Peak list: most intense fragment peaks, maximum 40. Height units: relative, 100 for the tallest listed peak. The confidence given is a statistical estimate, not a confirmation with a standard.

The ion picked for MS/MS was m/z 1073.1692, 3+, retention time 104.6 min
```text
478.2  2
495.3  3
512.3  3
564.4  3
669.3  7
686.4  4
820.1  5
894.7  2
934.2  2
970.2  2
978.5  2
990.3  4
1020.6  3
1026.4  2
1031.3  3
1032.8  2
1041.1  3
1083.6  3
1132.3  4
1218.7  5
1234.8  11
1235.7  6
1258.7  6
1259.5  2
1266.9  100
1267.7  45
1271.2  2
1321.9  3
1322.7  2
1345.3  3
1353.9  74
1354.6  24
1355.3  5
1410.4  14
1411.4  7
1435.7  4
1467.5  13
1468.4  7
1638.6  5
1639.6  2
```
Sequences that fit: {"AAAANLC[Propionamide]PGDVILAIDGFGTESM[Oxidation]THADAQDR": "probable, 90%"}
PTMs: propionamide on C7 and oxidation on M23
Mass error: +1.3 ppm
Matched intensity: 59%
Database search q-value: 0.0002
Measured neutral mass: 3216.486 Da
Residues the ladder does not order: P8-D10, V11-A14, I15-D16, G17-R31
Marked peaks:
1638.6: y15
820.1: y15(2+)
934.2: y17(2+)
1132.3: y21(2+)
1266.9: y24(2+)
1353.9: y25(2+)
1410.4: y26(2+)
1467.5: y27(2+)
512.3: b6
686.4: b7
495.3: b6-NH3
669.3: b7-NH3
1639.6: y15+i

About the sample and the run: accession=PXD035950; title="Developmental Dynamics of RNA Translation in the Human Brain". The specimen is from Homo sapiens. Conditions of this sample: material: neurons. Peptides were generated by digestion with trypsin. The peptide ions were fragmented by CID; the mass spectrometer was LTQ Orbitrap Velos. MS2 resolution: low (0.5 m/z tolerance).